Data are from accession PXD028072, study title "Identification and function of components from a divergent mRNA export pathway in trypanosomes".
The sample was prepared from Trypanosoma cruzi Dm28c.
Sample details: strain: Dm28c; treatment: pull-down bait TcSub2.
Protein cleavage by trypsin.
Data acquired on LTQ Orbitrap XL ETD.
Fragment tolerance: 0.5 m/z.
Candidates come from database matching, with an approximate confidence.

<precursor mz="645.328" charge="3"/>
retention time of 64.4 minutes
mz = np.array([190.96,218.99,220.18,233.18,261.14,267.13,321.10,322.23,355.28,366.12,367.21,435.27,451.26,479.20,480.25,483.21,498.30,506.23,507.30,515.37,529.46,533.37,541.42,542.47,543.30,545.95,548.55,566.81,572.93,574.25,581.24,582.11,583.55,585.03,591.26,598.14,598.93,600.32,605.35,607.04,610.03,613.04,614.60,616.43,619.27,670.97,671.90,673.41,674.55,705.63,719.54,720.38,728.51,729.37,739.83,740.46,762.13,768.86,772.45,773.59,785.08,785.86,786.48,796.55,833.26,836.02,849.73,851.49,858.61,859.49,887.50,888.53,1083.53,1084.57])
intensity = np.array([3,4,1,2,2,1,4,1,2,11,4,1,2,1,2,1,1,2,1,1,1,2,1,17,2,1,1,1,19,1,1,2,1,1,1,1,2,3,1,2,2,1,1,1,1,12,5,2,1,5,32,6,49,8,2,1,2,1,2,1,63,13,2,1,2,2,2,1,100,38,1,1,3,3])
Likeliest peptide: AFFLS(+27.99)AGEPVDVFIHEK
Conf.: highly likely, 85%
Formula: C92H132N20O26 | Monoisotopic mass: 1932.9622 Da | Intensity explained: 68% | Bonds covered: 8 of 16 | Residues the ladder does not order: A1-F2, A6-G7, P9-D11, F13-K17
Peak assignments: y15++ = 858.61; y14++ = 785.08; y13++ = 728.51; y13-H2O++ = 719.54; b11-H2O++ or y15+++ = 572.93; y9++ = 542.47; y12++ = 670.97; b3 = 366.12; b2 = 218.99; b3 13C = 367.21; a2 = 190.96; y9 = 1083.53; y6 = 772.45; y10++ = 607.04; a4 = 451.26; y5 = 673.41; y9-H2O++ = 533.37